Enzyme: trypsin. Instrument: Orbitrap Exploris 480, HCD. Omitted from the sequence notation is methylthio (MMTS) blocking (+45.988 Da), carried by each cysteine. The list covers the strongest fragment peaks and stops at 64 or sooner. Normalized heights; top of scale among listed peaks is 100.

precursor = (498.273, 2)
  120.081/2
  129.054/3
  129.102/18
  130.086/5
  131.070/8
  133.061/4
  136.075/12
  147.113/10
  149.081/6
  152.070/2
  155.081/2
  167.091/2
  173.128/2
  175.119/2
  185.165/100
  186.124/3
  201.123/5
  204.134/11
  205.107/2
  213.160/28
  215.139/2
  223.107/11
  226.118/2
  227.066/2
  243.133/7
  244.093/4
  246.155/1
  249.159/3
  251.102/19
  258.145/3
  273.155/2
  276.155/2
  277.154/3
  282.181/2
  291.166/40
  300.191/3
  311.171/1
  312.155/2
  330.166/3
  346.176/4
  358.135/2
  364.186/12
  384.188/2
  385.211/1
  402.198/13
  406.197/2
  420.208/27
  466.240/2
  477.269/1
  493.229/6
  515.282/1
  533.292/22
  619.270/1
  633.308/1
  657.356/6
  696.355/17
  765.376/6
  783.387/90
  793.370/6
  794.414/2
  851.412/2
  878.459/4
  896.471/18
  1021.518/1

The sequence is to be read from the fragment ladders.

With m/z 498.273 and charge 2+, the precursor has a neutral mass of 994.531 Da.

The y ions, taken from the C-terminus, build up from water plus a proton (19.018):
y1 147.113: +128.095 = K
y2 204.134: +57.021 = G
y3 291.166: +87.032 = S
y4 420.208: +129.042 = E
y5 533.292: +113.084 = L/I
y6 696.355: +163.063 = Y
y7 783.387: +87.032 = S
y8 896.471: +113.084 = L/I
From the last y ion to the intact peptide (MH+): 99.07 = V

From a start of one proton (1.007), the b ions read from the N-terminal end:
b2 213.160: +212.153 = a mass that would fit L/I + V
b3 300.191: +87.031 = S

The matched sequence, VLSYIESGK, has a theoretical mass of 994.534 Da. Caveat: nothing in these steps tells L from I.

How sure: 0.99
Peak annotations: {"147.11": "y1", "204.13": "y2", "291.17": "y3", "420.21": "y4", "533.29": "y5", "696.36": "y6", "783.39": "y7", "896.47": "y8", "213.16": "b2", "300.19": "b3", "129.10": "y1-H2O", "130.09": "y1-NH3", "186.12": "y2-H2O", "273.16": "y3-H2O", "402.20": "y4-H2O", "515.28": "y5-H2O", "258.15": "y5-H2O^2", "765.38": "y7-H2O", "878.46": "y8-H2O", "282.18": "b3-H2O", "185.17": "a2", "173.13": "int. LS-CO", "201.12": "int. LS", "215.14": "int. IE-CO", "223.11": "int. SY-CO", "243.13": "int. IE", "249.16": "int. YI-CO", "251.10": "int. SY", "277.15": "int. YI", "312.16": "int. IES-H2O", "330.17": "int. IES", "346.18": "int. LSY-H2O", "364.19": "int. LSY", "406.20": "int. YIE", "477.27": "int. LSYI", "493.23": "int. SYIE", "136.08": "imm. Y"}